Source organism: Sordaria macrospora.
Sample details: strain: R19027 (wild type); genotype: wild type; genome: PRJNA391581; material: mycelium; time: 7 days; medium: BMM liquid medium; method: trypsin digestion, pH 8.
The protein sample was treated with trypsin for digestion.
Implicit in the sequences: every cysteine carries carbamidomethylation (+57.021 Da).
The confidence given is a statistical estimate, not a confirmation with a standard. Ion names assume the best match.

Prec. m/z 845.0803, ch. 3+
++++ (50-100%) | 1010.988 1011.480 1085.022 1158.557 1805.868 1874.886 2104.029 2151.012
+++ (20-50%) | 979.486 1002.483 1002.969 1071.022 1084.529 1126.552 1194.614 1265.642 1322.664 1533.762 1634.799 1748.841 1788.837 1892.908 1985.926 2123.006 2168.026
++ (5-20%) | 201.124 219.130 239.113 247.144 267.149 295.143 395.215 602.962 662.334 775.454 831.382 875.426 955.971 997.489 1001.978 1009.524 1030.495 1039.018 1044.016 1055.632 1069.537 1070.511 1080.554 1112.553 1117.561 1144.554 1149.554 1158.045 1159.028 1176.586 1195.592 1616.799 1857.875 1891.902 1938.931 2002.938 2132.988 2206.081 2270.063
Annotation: 219.130 (y2 +VT), 239.113 (b2 +HT), 395.215 (b3 +R), 775.454 (b7), 1009.524 (b9 +SM[Oxidation]), 1080.554 (b10 +A), 1194.614 (b11 +N), 1265.642 (b12 +A), 1322.664 (b13 +G), 1533.762 (b15 +PN), 1634.799 (b16 +T), 1748.841 (b17 +N), 1805.868 (b18 +G), 1892.908 (b19 +S), 1010.988 (b20^2+ +Q), 2168.026 (b21 +F), 1084.529 (b21^2+), 1158.045 (b22^2+ +F), 201.124 (y2-H2O), 1176.586 (b11-H2O), 1616.799 (b16-H2O), 1788.837 (b18-NH3), 1874.886 (b19-H2O), 2002.938 (b20-H2O), 1001.978 (b20-H2O^2+), 1002.483 (b20-NH3^2+), 2104.029 (b21-CH4SO), 2151.012 (b21-NH3), 1149.554 (b22-NH3^2+), 247.144 (internal FV), 267.149 (internal FF-CO), 295.143 (internal FF)
Potential peptides:
#1 HTRPGLLSM[Oxidation]ANAGPNTNGSQFFVT | good
Chemical formula: C109H169N33O35S
Monoisotopic mass: 2532.2180 Da
Precursor mass error: +0.4 ppm
Share of listed intensity explained: 56%
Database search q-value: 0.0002
Protein: Peptidyl-prolyl cis-trans isomerase (SMACR_01404, A0A8S8ZUD7)
Residues: 147-170
Species: Sordaria macrospora
Observed mass: 2532.219 Da